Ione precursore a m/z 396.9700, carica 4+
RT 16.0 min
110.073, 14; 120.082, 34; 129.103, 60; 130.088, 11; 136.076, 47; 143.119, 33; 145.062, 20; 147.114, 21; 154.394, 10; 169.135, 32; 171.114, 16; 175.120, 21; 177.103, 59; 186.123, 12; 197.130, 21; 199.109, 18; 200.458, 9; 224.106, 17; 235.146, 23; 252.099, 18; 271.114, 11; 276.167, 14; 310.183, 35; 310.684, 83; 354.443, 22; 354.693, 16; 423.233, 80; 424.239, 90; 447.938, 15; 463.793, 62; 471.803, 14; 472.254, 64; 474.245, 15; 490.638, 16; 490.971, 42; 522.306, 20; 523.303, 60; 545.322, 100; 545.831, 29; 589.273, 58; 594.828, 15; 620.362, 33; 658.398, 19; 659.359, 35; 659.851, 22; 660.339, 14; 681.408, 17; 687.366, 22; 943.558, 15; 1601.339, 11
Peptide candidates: {"VAPEDMGKVIGKQGR": "99%"}
Modified residues: none | Molecular formula: C67H117N21O21S | Monoisotopic mass: 1583.8454 Da | Error: +3.5 ppm | Intensity explained: 23% | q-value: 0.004 | Order not shown by the fragments: V1-A2, D5-M6, G7-V9, G11-G14
Labelled peaks:
143.119  a2
171.114  b2
175.120  y1
354.443  y13^4
354.693  y13^4 isotope
471.803  y9^2
472.254  y13^3
545.322  y5
594.828  y11^2
658.398  y6
659.359  y12^2

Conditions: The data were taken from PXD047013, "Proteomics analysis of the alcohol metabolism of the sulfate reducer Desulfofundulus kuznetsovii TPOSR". The sample originates from Desulfofundulus sp. TPOSR. The sample: strain: TPOSR (DSM 110707); genome: GCF_011393055.1; material: cells; treatment: lactate (20 mM) as electron donor; time: mid-exponential phase. Digestion was done with trypsin. Spectra were acquired by HCD fragmentation; the instrument was Orbitrap Exploris 480.